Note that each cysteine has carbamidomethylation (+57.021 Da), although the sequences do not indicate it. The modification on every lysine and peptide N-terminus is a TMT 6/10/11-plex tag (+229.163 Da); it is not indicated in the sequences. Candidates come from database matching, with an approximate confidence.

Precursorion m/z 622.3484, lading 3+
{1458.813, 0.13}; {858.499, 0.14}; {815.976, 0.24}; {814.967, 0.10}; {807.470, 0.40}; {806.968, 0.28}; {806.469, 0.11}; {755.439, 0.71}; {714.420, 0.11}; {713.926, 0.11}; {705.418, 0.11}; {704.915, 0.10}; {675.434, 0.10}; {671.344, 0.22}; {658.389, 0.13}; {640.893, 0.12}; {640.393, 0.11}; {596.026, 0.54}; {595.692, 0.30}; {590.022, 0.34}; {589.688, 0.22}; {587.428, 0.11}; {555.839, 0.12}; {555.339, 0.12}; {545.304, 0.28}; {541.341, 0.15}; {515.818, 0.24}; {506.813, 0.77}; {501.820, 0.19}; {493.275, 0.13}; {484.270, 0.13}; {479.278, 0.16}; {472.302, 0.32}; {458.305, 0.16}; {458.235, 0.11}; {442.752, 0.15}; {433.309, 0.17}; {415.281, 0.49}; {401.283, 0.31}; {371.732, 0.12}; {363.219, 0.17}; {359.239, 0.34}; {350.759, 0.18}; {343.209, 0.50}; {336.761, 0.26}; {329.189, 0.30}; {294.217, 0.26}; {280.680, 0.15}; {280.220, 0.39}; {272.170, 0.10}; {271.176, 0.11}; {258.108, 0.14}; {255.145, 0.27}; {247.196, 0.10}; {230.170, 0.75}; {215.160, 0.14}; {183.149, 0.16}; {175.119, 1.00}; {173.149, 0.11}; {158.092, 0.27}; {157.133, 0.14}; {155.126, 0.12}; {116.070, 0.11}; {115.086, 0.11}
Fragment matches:
175.119	y1
359.239	y3
545.304	y5
658.389	y6
755.439	y7
587.428	b1
294.217	b1(2+)
350.759	b2(2+)
415.281	b3(2+)
472.302	b4(2+)
158.092	y1-NH3
271.176	y2-NH3
506.813	b5-H3PO4(2+)
555.339	b6-H3PO4(2+)
640.393	b8-H3PO4(2+)
704.915	b9-H3PO4(2+)
589.688	prec-H3PO4(3+)
258.108	int(GEA)
230.170	whole tag
555.839	b6-H3PO4(2+) 13C
590.022	prec-H3PO4(3+) 13C
640.893	b8-H3PO4(2+) 13C
705.418	b9-H3PO4(2+) 13C
Sequences that fit:
* KLENS(+79.97)PLGEALR [99%]
Mods: phosphorylation on S5
Precursor error: +0.5 ppm
Bonds covered: 9 of 11
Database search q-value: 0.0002
Neutral mass: 1864.023 Da

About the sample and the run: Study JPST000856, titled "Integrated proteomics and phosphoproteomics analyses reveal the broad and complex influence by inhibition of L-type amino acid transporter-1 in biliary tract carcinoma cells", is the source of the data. Source species: Homo sapiens. Sample details: strain: HuCCT1; material: biliary tract cancer cells; extract: IMAC phosphopeptide enrichment. The digest was prepared with trypsin. MS used: Q Exactive.